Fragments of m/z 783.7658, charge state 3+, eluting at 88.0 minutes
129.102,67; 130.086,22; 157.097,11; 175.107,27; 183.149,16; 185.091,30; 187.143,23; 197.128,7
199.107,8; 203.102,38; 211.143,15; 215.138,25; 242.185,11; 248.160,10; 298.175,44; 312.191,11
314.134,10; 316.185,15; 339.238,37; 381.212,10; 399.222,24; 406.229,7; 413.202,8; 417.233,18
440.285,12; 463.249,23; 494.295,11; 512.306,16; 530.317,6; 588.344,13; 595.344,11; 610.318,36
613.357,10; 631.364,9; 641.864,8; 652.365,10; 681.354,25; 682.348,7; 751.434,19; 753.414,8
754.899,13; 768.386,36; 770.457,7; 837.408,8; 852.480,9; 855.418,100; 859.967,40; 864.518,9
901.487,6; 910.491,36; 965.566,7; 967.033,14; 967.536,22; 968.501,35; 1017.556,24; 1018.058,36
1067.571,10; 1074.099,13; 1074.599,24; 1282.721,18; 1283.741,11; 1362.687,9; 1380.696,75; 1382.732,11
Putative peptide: TTLTLTPLKPTDVLSSAFGGTTK, 99%
PTMs: none; Monoisotopic mass: 2348.2839 Da; Intensity explained: 89%; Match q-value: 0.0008; Protein match: Uncharacterized protein (NVIE_016740, A0A060HS03); Location: 904-926
Interpreted peaks: [(855.42, "y9"), (1380.70, "y14"), (129.10, "y1-H2O"), (298.18, "b3-H2O"), (859.97, "y17++"), (203.10, "b2"), (339.24, "internal-PLK"), (768.39, "y8"), (610.32, "y6"), (1018.06, "y20++ iso1"), (910.49, "y18++"), (968.50, "y10"), (185.09, "b2-H2O"), (175.11, "y3++"), (215.14, "internal-TL"), (681.35, "y7"), (399.22, "b4-H2O"), (1074.60, "y21++ iso1"), (1017.56, "y20++"), (187.14, "internal-TL-CO"), (463.25, "y5"), (130.09, "y1-NH3"), (967.54, "y19++ iso1"), (417.23, "b4"), (1282.72, "b12"), (512.31, "b5-H2O"), (183.15, "internal-PL-CO"), (211.14, "internal-PL"), (316.19, "b3"), (967.03, "y19++"), (1074.10, "y21++"), (754.90, "y15++"), (440.29, "internal-TPLK"), (242.19, "internal-LK"), (312.19, "internal-LTP"), (613.36, "b6-H2O"), (248.16, "y2"), (652.37, "internal-PLKPTD"), (314.13, "internal-PTD"), (1067.57, "y11"), (1362.69, "y14-H2O"), (631.36, "b6"), (837.41, "y9-H2O"), (199.11, "internal-TP"), (413.20, "internal-PTDV"), (641.86, "b12++"), (406.23, "y4"), (197.13, "internal-TL-H2O"), (901.49, "y18-H2O++"), (530.32, "b5")]

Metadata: The biological source of the sample is Nitrososphaera viennensis EN76. The sample: strain: EN76; material: membrane protein complex (ammonia monooxygenase band); treatment: DSSO cross-linking; medium: freshwater medium with ammonium chloride and pyruvate, continuous culture; extract: DDM membrane extract, BN-PAGE band 7. The proteins underwent trypsin digestion. Instrument = Q Exactive HF; fragmentation = HCD.